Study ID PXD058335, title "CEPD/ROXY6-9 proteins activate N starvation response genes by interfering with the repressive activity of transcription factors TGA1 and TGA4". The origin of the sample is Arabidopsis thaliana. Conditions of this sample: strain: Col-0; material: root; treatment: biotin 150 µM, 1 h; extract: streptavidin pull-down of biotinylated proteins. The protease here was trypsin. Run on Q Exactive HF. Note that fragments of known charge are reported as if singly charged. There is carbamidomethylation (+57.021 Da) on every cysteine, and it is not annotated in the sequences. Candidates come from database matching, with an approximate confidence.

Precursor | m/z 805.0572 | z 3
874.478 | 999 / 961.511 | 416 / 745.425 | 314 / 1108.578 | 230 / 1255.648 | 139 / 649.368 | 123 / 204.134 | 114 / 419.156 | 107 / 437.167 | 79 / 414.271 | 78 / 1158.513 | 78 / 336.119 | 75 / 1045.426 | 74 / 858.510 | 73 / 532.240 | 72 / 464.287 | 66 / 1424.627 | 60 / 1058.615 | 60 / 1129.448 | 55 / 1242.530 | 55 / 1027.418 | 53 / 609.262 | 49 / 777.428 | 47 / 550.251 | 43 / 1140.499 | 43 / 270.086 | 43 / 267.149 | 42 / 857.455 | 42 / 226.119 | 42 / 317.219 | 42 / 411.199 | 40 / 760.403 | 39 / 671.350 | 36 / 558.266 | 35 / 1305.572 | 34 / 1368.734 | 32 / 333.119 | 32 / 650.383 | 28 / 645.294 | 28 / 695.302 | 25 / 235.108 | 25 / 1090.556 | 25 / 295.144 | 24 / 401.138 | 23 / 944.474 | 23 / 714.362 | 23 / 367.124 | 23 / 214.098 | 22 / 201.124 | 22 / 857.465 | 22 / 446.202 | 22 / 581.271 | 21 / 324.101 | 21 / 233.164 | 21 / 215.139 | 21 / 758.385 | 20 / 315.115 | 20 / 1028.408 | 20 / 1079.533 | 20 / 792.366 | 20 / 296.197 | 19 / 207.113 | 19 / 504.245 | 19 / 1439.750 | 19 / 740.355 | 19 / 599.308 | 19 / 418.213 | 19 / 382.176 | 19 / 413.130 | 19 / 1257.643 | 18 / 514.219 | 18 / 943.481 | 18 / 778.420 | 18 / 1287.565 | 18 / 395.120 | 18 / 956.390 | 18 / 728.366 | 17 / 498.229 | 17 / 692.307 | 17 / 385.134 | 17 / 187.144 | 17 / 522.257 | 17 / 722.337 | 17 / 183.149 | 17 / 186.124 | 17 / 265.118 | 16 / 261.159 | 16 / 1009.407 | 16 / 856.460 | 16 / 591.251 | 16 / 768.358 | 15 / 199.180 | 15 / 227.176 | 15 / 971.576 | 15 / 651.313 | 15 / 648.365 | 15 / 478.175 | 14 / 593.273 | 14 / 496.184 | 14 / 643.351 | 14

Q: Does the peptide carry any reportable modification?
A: Negative.

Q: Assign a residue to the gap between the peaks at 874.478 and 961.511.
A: Gap: 87.033 | Match: serine (S) | Residue mass: 87.032

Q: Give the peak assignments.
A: 204.13 y2 +GK | 317.22 y3 +L | 464.29 y4 +F | 649.37 y6 +GQ | 777.43 y7 +Q | 874.48 y8 +P | 961.51 y9 +S | 1108.58 y10 +F | 1255.65 y11 +F | 1368.73 y12 +L | 336.12 b3 +DGY | 437.17 b4 +T | 550.25 b5 +L | 1045.43 b9 | 1158.51 b10 +L | 1305.57 b11 +F | 186.12 y2-H2O | 760.40 y7-NH3 | 857.46 y8-NH3 | 419.16 b4-H2O | 532.24 b5-H2O | 695.30 b6-H2O | 956.39 b8-H2O | 1027.42 b9-H2O | 1140.50 b10-H2O | 1287.57 b11-H2O | 522.26 a5 | 187.14 int. TL-CO | 207.11 int. FS-CO | 215.14 int. TL | 226.12 int. PQ | 233.16 int. LF-CO | 235.11 int. FS | 261.16 int. LF | 265.12 int. YT | 267.15 int. FF-CO | 295.14 int. FF | 324.10 int. YC | 382.18 int. FFS | 411.20 int. PQGQ | 496.18 int. YCTA | 558.27 int. PQGQF | 671.35 int. PQGQFL

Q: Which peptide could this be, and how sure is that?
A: DGYTLYCTALFFSPQGQFLGK (99%)

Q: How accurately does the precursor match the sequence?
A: The theoretical value, m/z 805.0559, yields a relative error of +1.6 ppm.

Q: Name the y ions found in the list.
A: y2, y3, y4, y6, y7, y8, y9, y10, y11 and y12.

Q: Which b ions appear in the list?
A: b3, b4, b5, b9, b10 and b11.

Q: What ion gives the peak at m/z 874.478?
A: The signal at m/z 874.478 is annotated y8: the last 8 residues (PQGQFLGK), charge 1+.